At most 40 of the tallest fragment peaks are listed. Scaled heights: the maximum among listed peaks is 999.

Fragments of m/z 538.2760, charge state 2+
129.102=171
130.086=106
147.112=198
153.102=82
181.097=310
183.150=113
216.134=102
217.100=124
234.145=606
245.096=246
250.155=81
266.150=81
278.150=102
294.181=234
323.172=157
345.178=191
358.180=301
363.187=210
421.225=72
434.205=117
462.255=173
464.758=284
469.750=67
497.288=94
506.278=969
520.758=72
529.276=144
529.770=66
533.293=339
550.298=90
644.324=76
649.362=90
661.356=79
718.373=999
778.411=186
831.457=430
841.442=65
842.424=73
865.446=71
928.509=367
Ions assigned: y1 +K at 147.112, y2 +S at 234.145, y3 +E at 363.187, y4 +V at 462.255, y5 +A at 533.293, y6 +Q at 661.356, y7 +G at 718.373, y8 +I at 831.457, y9 +P at 928.509, y9^2 at 464.758, b2 +M(ox)P at 245.096, b3 +I at 358.180, y1-H2O at 129.102, y1-NH3 at 130.086, y2-H2O at 216.134, y3-H2O at 345.178, y6-NH3 at 644.324, b2-CH4SO at 181.097, b3-CH4SO at 294.181, b6-CH4SO at 550.298, b7-CH4SO at 649.362, b8-CH4SO at 778.411, b9-CH4SO at 865.446, a2 at 217.100, prec-CH4SO^2 at 506.278, prec-H2O^2 at 529.276
Ranking:
- M(ox)PIGQAVESK | 99%
Modified residues: oxidation on M1; Calculated monoisotopic mass: 1074.5379 Da; Matched intensity: 85%; Protein: Glycine--tRNA ligase (RvY_09572-1, A0A1D1VBZ8); Protein positions: 395-404

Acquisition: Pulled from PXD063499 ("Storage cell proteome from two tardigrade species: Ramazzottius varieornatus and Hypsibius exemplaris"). Organisms in this study: Ramazzottius varieornatus and Hypsibius exemplaris. The sample: material: storage cells; treatment: starved 48 h. Proteolysis was carried out with trypsin. Spectra were recorded on Orbitrap Exploris 480 using HCD fragmentation.